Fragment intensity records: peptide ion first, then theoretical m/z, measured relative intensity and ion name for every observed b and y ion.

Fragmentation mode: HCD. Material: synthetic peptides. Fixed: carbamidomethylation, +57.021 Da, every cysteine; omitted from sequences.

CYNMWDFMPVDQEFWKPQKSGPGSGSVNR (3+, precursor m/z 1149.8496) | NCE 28
(159.092) 3 Imm-W; (175.119) 3 y1; (324.101) 14 b2; (438.144) 32 b3; (532.284) 2 y5; (569.185) 9 b4; (619.316) 1 y6; (635.829) 5 y13++; (699.876) 3 y14++; (755.264) 2 b5
(773.390) 4 y8; (792.916) 2 y15++; (830.411) 6 y9; (866.450) 3 y16++; (870.291) 3 b6; (917.444) 8 y10; (930.971) 2 y17++; (995.000) 9 y18++; (1017.359) 2 b7; (1045.538) 3 y11
(1052.514) 6 y19++; (1102.048) 2 y20++; (1148.400) 2 b8; (1150.575) 100 y21++; (1173.597) 1 y12; (1216.095) 10 y22++; (1270.650) 26 y13; (1289.629) 11 y23++; (1347.142) 13 y24++; (1398.745) 5 y14
(1440.182) 8 y25++; (1505.702) 3 y26++; (1562.724) 3 y27++; (1584.824) 2 y15; (1731.893) 2 y16

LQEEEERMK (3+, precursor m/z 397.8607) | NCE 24
(147.113) 6 y1; (217.631) 1 y3++; (242.150) 22 b2; (278.153) 2 y2; (282.152) 7 y4++; (346.673) 4 y5++; (371.193) 2 b3; (411.195) 11 y6++; (434.254) 6 y3; (457.714) 7 b7++
(475.716) 100 y7++; (500.235) 1 b4; (523.235) 2 b8++; (539.745) 79 y8++; (563.297) 9 y4; (629.278) 1 b5; (692.340) 12 y5; (758.320) 1 b6; (821.382) 8 y6; (950.425) 2 y7

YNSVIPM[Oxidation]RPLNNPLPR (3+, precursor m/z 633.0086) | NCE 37
(175.119) 12 y1; (272.172) 18 y2; (278.114) 60 b2; (365.146) 30 b3; (460.769) 3 y8++; (482.309) 20 y4; (538.820) 14 y9++; (596.352) 8 y5; (612.338) 4 y10++; (660.864) 100 y11++
(710.394) 7 y6; (717.406) 22 y12++; (766.940) 12 y13++; (810.456) 24 y14++; (867.478) 4 y15++; (920.531) 61 y8

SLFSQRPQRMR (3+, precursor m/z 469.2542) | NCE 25
(175.119) 4 y1; (201.123) 15 b2; (344.190) 1 y5++; (348.192) 1 b3; (486.269) 4 y7++; (529.785) 27 y8++; (550.802) 1 b9++; (603.320) 100 y9++; (616.322) 1 b10++; (659.862) 3 y10++
(687.372) 1 y5; (719.383) 1 b6

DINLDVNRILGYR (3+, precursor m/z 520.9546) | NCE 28
(175.119) 1 y1; (229.118) 8 b2; (343.161) 6 b3; (389.240) 1 y6++; (395.204) 2 y3; (446.262) 2 y7++; (456.245) 1 b4; (470.746) 1 b8++; (495.796) 9 y8++; (508.288) 2 y4
(553.309) 23 y9++; (609.851) 20 y10++; (621.372) 1 y5; (666.873) 100 y11++; (940.485) 1 b8; (1053.569) 1 b9

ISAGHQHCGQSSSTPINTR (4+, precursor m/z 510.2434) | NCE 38
(175.119) 31 y1; (201.123) 32 b2; (276.167) 24 y2; (300.677) 54 y5++; (390.210) 73 y3; (503.294) 56 y4; (538.738) 17 b10++; (600.346) 100 y5; (962.938) 11 y18++

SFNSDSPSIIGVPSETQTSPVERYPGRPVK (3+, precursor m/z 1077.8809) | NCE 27
(235.108) 7 b2; (349.151) 4 b3; (436.183) 4 b4; (486.791) 1 y8++; (551.210) 6 b5; (638.242) 12 b6; (649.372) 3 y11++; (653.409) 1 y6; (692.888) 2 y12++; (735.294) 1 b7
(743.412) 1 y13++; (807.442) 1 y14++; (822.326) 2 b8; (857.965) 3 y15++; (922.487) 1 y16++; (935.411) 5 b9; (966.003) 1 y17++; (1014.529) 100 y18++; (1048.495) 5 b10; (1064.063) 8 y19++
(1092.574) 75 y20++; (1105.516) 2 b11; (1149.116) 45 y21++; (1204.584) 7 b12; (1205.658) 10 y22++; (1249.174) 7 y23++; (1297.700) 66 y24++; (1341.216) 25 y25++; (1398.730) 9 y26++; (1442.246) 9 y27++
(1499.267) 3 y28++

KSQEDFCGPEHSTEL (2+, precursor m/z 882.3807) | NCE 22
(344.193) 3 b3; (449.224) 4 y4; (473.235) 6 b4; (586.283) 12 y5; (588.262) 32 b5; (658.272) 28 b11++; (701.788) 29 b12++; (735.331) 11 b6; (752.312) 23 b13++; (812.378) 5 y7
(816.833) 100 b14++; (818.333) 21 y14++; (869.400) 19 y8; (895.361) 17 b7; (952.383) 4 b8; (1029.431) 6 y9; (1176.499) 24 y10; (1178.478) 12 b10; (1291.526) 4 y11

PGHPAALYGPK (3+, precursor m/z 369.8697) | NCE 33
(146.574) 7 b3++; (147.113) 13 y1; (151.097) 1 y3++; (155.081) 11 b2; (230.619) 32 b5++; (232.629) 2 y4++; (244.166) 64 y2; (266.137) 18 b6++; (289.171) 1 y5++; (292.140) 100 b3
(301.187) 88 y3; (322.679) 4 b7++; (389.193) 13 b4; (404.211) 1 b8++; (408.734) 8 y8++; (460.230) 15 b5; (464.250) 59 y4; (477.264) 1 y9++; (505.775) 1 y10++; (531.267) 34 b6
(577.334) 18 y5; (644.352) 15 b7; (648.372) 35 y6; (719.409) 23 y7; (807.415) 1 b8; (816.461) 15 y8; (864.436) 1 b9

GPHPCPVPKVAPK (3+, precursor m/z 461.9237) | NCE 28
(147.113) 50 y1; (155.081) 34 b2; (244.166) 23 y2; (292.140) 34 b3; (320.213) 34 y6++; (323.642) 43 b6++; (389.193) 21 b4; (535.284) 22 b10++; (546.815) 72 y10++; (549.224) 61 b5
(570.803) 38 b11++; (639.419) 100 y6; (745.345) 24 b7; (835.540) 18 y8

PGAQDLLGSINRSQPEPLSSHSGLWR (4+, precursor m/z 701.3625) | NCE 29
(155.081) 62 b2; (175.119) 40 y1; (226.119) 51 b3; (354.177) 36 b4; (361.198) 8 y2; (378.201) 39 y6++; (421.717) 13 y7++; (465.233) 27 y8++; (469.204) 50 b5; (531.304) 35 y4
(570.301) 100 y10++; (582.288) 28 b6; (618.336) 76 y5; (655.341) 14 y17+++; (655.347) 14 b13++; (683.349) 36 y12++; (684.352) 23 y18+++; (695.372) 21 b7; (703.359) 47 y19+++; (719.376) 57 b14++
(729.038) 6 b21+++; (741.054) 33 y20+++; (752.394) 11 b8; (755.395) 39 y6; (778.749) 10 y21+++; (817.091) 16 y22+++; (832.424) 57 b16++; (839.426) 6 b9; (842.427) 35 y7; (883.456) 14 y24+++
(902.463) 8 y25+++; (925.966) 10 y16++; (929.459) 61 y8; (937.492) 11 b18++; (952.510) 8 b10; (1042.543) 9 y9; (1054.535) 67 y19++; (1111.077) 26 y20++; (1139.596) 52 y10; (1167.619) 9 y21++
(1225.133) 8 y22++; (1365.691) 8 y12

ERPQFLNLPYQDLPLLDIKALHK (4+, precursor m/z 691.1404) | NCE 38
(147.113) 8 y1; (256.135) 2 b4++; (284.172) 20 y2; (286.151) 11 b2; (298.698) 1 y5++; (329.669) 7 b5++; (355.240) 6 y6++; (386.211) 9 b6++; (397.256) 6 y3; (443.233) 15 b7++
(468.293) 16 y4; (469.295) 7 y8++; (499.775) 18 b8++; (511.262) 19 b4; (574.364) 22 y10++; (588.673) 6 y15+++; (596.388) 13 y5; (630.906) 6 y11++; (658.331) 45 b5; (688.419) 5 y12++
(709.472) 16 y6; (752.448) 8 y13++; (771.415) 24 b6; (824.499) 20 y7; (833.980) 8 y14++; (882.506) 11 y15++; (885.458) 100 b7; (937.583) 13 y8; (998.542) 26 b8; (1050.667) 6 y9
(1147.720) 51 y10; (1260.804) 6 y11; (1375.831) 7 y12; (1503.889) 2 y13